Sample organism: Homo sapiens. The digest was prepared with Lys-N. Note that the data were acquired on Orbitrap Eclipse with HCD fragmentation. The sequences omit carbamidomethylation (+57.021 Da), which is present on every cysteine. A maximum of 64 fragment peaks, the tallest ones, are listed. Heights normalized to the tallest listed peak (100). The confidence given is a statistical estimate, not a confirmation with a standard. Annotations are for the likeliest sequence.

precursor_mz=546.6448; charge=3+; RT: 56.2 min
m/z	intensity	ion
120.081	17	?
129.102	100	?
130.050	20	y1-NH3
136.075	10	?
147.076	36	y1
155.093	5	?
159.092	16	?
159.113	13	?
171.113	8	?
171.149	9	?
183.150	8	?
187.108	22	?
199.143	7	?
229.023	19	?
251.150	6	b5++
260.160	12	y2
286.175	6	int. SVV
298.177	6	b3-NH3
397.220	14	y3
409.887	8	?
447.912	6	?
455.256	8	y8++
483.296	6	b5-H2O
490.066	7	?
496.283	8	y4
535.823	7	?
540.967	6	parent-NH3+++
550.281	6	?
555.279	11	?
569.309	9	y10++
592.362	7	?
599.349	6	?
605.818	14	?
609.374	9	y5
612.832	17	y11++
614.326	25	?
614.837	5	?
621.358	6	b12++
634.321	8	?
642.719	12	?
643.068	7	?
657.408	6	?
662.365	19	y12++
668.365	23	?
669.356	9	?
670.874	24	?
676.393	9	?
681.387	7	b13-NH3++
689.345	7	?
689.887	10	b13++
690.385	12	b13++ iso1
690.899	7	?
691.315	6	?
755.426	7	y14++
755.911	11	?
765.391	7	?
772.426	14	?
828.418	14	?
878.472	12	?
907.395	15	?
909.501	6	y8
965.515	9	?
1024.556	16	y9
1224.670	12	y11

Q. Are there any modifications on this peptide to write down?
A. No modification to report.

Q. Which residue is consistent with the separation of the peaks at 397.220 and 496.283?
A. The spacing of 99.063 matches valine (V), whose residue mass is 99.068.

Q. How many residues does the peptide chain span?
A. Number of residues: 15.

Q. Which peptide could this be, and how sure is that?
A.
1. KSVVSLDGDKLVHIQ [confident, 99%]